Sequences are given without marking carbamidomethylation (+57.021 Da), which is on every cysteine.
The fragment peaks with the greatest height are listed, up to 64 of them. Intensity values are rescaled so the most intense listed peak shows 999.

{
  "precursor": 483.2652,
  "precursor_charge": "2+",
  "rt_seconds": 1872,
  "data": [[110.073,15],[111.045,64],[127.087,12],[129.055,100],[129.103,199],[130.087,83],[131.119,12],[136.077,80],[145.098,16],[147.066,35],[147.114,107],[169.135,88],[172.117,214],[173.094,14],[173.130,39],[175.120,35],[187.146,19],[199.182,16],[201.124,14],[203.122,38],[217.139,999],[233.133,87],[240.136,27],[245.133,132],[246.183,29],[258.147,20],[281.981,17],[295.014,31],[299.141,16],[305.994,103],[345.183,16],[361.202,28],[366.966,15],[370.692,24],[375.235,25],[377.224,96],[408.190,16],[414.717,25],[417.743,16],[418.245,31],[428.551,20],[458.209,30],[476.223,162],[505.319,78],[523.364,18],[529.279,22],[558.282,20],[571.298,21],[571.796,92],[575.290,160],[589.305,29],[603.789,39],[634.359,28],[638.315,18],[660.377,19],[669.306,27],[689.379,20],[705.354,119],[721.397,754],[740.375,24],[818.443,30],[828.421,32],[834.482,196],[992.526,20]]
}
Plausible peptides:
1) MISEKMVK: confident
Modified residues: none
Precursor mass error: +7.5 ppm
Source protein: Sorting nexin-31 (SNX31, Q8N9S9)
Ions assigned: 147.114 (y1); 246.183 (y2); 377.224 (y3); 505.319 (y4); 634.359 (y5); 721.397 (y6); 361.202 (y6 2+); 834.482 (y7); 417.743 (y7 2+); 245.133 (b2); 589.305 (b5); 129.103 (y1-H2O); 130.087 (y1-NH3); 571.298 (b5-H2O); 217.139 (a2); 173.130 (internal IS-CO); 201.124 (internal IS); 240.136 (internal EK-H2O); 258.147 (internal EK); 476.223 (internal SEKM)

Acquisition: This one is from Homo sapiens. The digest was prepared with trypsin. Fragmentation by HCD.